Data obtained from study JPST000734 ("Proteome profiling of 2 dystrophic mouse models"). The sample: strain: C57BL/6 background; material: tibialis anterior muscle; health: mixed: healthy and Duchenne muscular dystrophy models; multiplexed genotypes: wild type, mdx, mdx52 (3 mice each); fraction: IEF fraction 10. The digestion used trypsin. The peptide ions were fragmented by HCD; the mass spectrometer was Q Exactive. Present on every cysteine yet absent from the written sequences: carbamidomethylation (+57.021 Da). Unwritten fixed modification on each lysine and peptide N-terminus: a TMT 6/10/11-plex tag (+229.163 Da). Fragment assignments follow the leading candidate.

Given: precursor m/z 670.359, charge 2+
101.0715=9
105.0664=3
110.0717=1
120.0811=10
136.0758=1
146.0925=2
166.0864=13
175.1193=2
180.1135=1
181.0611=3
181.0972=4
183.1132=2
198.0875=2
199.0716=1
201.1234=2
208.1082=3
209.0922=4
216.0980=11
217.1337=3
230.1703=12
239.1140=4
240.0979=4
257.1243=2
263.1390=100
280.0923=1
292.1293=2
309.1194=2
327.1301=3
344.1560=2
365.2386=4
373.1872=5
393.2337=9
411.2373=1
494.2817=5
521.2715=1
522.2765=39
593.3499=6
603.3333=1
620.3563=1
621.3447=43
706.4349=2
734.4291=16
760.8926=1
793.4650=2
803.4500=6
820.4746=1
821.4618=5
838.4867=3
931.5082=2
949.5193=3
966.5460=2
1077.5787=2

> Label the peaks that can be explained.
166.0864	y1 +F
263.1390	y2 +P
393.2337	b1 +Y
522.2765	b2 +E
621.3447	b3 +V
734.4291	b4 +L
821.4618	b5 +S
949.5193	b6 +Q
1077.5787	b7 +Q
373.1872	y3-H2O
603.3333	b3-H2O
803.4500	b5-H2O
931.5082	b6-H2O
365.2386	a1
494.2817	a2
593.3499	a3
706.4349	a4
793.4650	a5
183.1132	internal-LS-H2O
198.0875	internal-SQ-H2O
201.1234	internal-LS
216.0980	internal-SQ
257.1243	internal-QQ
344.1560	internal-SQQ
101.0715	immonium Q
120.0811	immonium F
136.0758	immonium Y
230.1703	tag ion

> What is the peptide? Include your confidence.
YEVLSQQPF
Chance of being right: 99%
Other contenders: n/a

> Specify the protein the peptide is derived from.
Titin (Ttn, A2ASS6), residues 34149 to 34157.

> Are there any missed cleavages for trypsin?
Zero missed sites.

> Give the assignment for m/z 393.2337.
For m/z 393.2337, the assignment is b1: the first residue (Y), charge 1+.

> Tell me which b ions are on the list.
b1, b2, b3, b4, b5, b6 and b7.